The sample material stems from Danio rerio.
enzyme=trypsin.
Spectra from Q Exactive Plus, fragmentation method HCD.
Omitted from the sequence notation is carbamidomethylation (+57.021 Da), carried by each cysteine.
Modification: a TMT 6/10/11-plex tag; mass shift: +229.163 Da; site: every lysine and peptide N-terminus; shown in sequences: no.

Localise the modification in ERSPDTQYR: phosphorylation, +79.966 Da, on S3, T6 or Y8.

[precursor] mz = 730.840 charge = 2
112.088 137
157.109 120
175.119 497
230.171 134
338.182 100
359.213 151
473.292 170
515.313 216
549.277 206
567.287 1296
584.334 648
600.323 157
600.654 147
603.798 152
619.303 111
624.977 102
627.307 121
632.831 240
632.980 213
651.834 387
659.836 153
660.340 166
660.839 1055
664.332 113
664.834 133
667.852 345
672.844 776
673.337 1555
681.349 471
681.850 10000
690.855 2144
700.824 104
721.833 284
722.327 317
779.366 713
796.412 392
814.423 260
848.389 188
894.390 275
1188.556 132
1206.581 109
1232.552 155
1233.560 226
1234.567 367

There is a fit between y4 at 567.287, b4 at 779.366 and b5 at 894.390 and S3, and none between y4 at 567.287, b4 at 779.366 and b5 at 894.390 and T6. ion(s): y4 at 567.287, b4 at 779.366 and b5 at 894.390 | fits: S3 | does not fit: Y8. The peptide is ERS[+79.9663]PDTQYR; the site is S3.

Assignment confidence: 99%
Fragment matches:
mz,ion
112.09,Imm-R-NH3
157.11,y1-H2O
175.12,y1
230.17,cleaved tag
338.18,y2
359.21,b1
515.31,b2
549.28,y4-H2O
567.29,y4
584.33,b3-H3PO4
681.85,precursor-H3PO4++
721.83,precursor-H2O++
722.33,precursor-NH3++
779.37,b4
796.41,b5-H3PO4
848.39,y7-H3PO4
894.39,b5